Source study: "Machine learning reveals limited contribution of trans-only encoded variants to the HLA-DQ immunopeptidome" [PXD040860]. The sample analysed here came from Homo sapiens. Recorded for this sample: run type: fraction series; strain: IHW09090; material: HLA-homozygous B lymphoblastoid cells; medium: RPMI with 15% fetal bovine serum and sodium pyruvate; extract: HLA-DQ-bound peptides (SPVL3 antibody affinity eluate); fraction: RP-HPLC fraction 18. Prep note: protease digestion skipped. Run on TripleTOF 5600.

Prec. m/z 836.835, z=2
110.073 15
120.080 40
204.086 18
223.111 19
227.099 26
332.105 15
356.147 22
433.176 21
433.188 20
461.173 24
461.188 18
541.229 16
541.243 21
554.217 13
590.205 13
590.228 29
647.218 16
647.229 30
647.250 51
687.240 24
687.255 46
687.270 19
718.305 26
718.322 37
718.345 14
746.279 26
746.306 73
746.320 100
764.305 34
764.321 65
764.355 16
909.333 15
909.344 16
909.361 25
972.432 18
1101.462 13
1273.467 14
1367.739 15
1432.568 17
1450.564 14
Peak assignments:
m/z 223.11: y2
m/z 554.22: y5
m/z 909.34: y8
m/z 227.10: b2
m/z 764.32: b7
m/z 1450.56: b13
m/z 461.17: b4-H2O
m/z 590.23: b5-H2O
m/z 647.25: b6-H2O
m/z 746.31: b7-H2O
m/z 1101.46: b10-H2O
m/z 1432.57: b13-H2O
m/z 356.15: internal PEE
m/z 110.07: immonium H
m/z 120.08: immonium F
Interpretation: EPDHEGVPEETDDFG
Confidence in the match: very likely, 90%
Modified residues: none; Elemental formula: C70H97N17O31; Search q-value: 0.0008; Protein match: Transportin-3 (TNPO3, Q9Y5L0); Location: 383-397; Neutral mass: 1671.655 Da